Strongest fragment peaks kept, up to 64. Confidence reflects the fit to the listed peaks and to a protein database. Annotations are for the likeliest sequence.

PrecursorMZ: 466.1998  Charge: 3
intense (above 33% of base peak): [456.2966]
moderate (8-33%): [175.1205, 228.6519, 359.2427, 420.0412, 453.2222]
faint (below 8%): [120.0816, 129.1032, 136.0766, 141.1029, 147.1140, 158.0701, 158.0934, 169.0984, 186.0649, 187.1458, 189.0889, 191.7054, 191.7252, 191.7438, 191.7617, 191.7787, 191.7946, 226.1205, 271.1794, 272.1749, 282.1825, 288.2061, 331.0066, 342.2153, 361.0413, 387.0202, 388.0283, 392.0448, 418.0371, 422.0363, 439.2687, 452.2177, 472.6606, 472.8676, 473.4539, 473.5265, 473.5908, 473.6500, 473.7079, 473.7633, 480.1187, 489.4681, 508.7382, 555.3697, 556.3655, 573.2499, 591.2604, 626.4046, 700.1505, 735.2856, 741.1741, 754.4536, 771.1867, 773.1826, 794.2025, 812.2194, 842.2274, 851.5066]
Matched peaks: 175.1205 -> y1, 288.2061 -> y2, 359.2427 -> y3, 456.2966 -> y4, 228.6519 -> y4²⁺, 555.3697 -> y5, 626.4046 -> y6, 700.1505 -> b6, 771.1867 -> b7, 842.2274 -> b8, 158.0934 -> y1-NH3, 271.1794 -> y2-NH3, 342.2153 -> y3-NH3, 439.2687 -> y4-NH3, 141.1029 -> PA-CO internal, 169.0984 -> PA internal, 226.1205 -> PGA internal, 282.1825 -> PAL internal
Matches:
- SEM[+15.9949]EPGAAVPALR + an iron(III) ion in place of three protons (+52.911 Da) (site open), 50%
- SEMEP[+15.9949]GAAVPALR and an iron(III) ion in place of three protons (+52.911 Da), position not fixed by the fragments, 40%
Positional isomers that this scan does not fully resolve.
Protein match: Structure-specific endonuclease subunit SLX4 (SLX4, Q8IY92)
Location: 430-442
Protein's organism: Homo sapiens
Precursor neutral mass: 1395.578 Da

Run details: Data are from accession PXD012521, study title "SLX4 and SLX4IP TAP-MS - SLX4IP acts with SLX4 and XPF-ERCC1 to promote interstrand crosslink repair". The sample analysed here came from Homo sapiens. The digestion used trypsin. MS/MS on Q Exactive, fragmentation by HCD.